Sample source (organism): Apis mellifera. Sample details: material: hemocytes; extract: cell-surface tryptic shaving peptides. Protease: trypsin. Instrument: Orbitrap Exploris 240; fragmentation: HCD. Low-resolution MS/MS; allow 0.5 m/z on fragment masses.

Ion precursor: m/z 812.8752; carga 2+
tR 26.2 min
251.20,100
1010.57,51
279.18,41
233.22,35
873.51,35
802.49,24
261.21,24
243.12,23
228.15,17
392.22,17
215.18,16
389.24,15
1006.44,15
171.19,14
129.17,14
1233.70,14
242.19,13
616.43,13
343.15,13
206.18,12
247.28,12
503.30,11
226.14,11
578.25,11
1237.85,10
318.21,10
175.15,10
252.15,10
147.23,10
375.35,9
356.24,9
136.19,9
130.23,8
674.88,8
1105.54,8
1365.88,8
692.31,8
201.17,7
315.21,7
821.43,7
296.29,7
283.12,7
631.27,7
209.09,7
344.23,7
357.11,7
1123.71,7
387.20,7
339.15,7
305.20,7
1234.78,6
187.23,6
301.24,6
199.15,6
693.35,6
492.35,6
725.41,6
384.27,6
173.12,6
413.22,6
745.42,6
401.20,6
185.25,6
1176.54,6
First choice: MFIGAVNAENGEMNK
How sure: 99%
Alternatives: n/a
PTMs: none; Theoretical neutral mass: 1623.7385 Da; Error: -1.6 ppm; Share of listed intensity explained: 37%; Bonds covered: 9 of 14; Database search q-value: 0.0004; Protein's organism: Apis mellifera; Neutral mass: 1623.736 Da; Order taken from the database: M1-F2, I3-G4, N7-A8, G11-M13
Ions assigned: 147.23 -> y1+; 261.21 -> y2+; 578.25 -> y5+; 692.31 -> y6+; 821.43 -> y7+; 1006.44 -> y9+; 1105.54 -> y10+; 1176.54 -> y11+; 279.18 -> b2+; 129.17 -> y1-H2O+; 243.12 -> y2-H2O+; 251.20 -> a2+; 492.35 -> a5+; 392.22 -> y3+ or b3+; 503.30 -> y4-H2O+ or b5-NH3+; 1233.70 -> y12+ or b12+